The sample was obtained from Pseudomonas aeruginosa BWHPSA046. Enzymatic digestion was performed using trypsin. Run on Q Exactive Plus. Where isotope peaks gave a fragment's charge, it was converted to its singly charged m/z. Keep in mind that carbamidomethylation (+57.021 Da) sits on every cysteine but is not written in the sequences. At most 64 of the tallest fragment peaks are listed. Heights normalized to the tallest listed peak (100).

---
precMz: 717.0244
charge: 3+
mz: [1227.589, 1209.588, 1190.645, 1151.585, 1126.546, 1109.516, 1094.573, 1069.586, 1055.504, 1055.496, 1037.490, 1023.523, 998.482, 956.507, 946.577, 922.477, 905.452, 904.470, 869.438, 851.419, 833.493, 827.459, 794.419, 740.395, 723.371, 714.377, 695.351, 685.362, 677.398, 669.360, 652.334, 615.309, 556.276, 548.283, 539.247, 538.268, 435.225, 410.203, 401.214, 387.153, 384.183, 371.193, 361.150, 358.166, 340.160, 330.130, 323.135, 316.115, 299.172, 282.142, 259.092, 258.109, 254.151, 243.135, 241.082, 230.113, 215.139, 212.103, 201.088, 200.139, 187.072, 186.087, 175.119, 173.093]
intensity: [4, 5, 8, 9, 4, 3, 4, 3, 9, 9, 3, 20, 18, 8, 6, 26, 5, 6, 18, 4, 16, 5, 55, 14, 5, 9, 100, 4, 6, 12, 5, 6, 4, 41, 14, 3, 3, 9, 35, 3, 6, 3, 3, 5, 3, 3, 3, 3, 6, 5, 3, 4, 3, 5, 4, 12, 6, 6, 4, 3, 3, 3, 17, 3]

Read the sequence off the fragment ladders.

With m/z 717.0244 and charge 3+, the precursor has a neutral mass of 2148.051 Da.

The y ions, taken from the C-terminus, build up from water plus a proton (19.018):
y1 175.119: +156.101 = R
y3 401.214: +226.095 = a gap that may be E + P (this step gives no order)
y4 548.283: +147.069 = F
y5 695.351: +147.068 = F
y6 794.419: +99.068 = V
y7 922.477: +128.058 = Q
y8 1023.523: +101.046 = T
y9 1094.573: +71.050 = A
y10 1151.585: +57.012 = G
From the final y ion to the whole peptide (MH+): 997.47 = a stretch that the mass alone does not identify

For the b series, read from the N-terminus and start from a proton (1.007):
b2 186.087: +185.080 = a gap that may be A + N, or G + Q (this step gives no order)
b3 299.172: +113.085 = L/I
b5 556.276: +257.104 = a gap that may be A + W, or E + Q (this step gives no order)
b6 669.360: +113.084 = L/I
b7 740.395: +71.035 = A
b8 869.438: +129.043 = E
b9 998.482: +129.044 = E
b10 1055.504: +57.022 = G
b11 1126.546: +71.042 = A
b12 1227.589: +101.043 = T

Putting the steps together: [185.080]L[257.104]LAEEGATQVFF[226.095]R. This is not a full sequence. I and L are not distinguished.

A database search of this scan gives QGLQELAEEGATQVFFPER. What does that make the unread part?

185.080 Da is QG, whose residues add up to 185.080.
257.104 Da is QE, whose residues add up to 257.101.
226.095 Da is PE, whose residues add up to 226.095.
Its calculated mass is 2148.049 Da, and the precursor gives 2148.051.

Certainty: 99%
Peaks accounted for:
- 695.35: y5
- 794.42: y6
- 548.28: y4
- 401.21: y3
- 922.48: y7
- 1023.52: y8
- 869.44: b8
- 998.48: b9
- 175.12: y1
- 740.40: b7
- 539.25: b5-17
- 230.11: internal TQ
- 669.36: b6
- 1055.50: b10
- 410.20: b4-17
- 1151.59: y10
- 299.17: b3
- 384.18: y3-17
- 215.14: internal EL-28
- 212.10: internal TQ-18
- 904.47: y7-18
- 723.37: b7-17
- 282.14: b3-17
- 652.33: b6-17
- 1209.59: b12-18
- 243.14: internal EL
- 905.45: y7-17
- 258.11: internal QE
- 1227.59: b12
- 1126.55: b11
- 556.28: b5
- 201.09: internal AE
- 851.42: b8-18
- 1094.57: y9
- 241.08: internal EE-18
- 186.09: b2
- 330.13: internal AEE
- 259.09: internal EE
- 538.27: b5-18
- 187.07: internal EG
- 1037.49: b10-18
- 173.09: internal AT
- 316.12: internal EEG
- 371.19: internal LQE
- 387.15: internal AEEG
- 1109.52: b11-17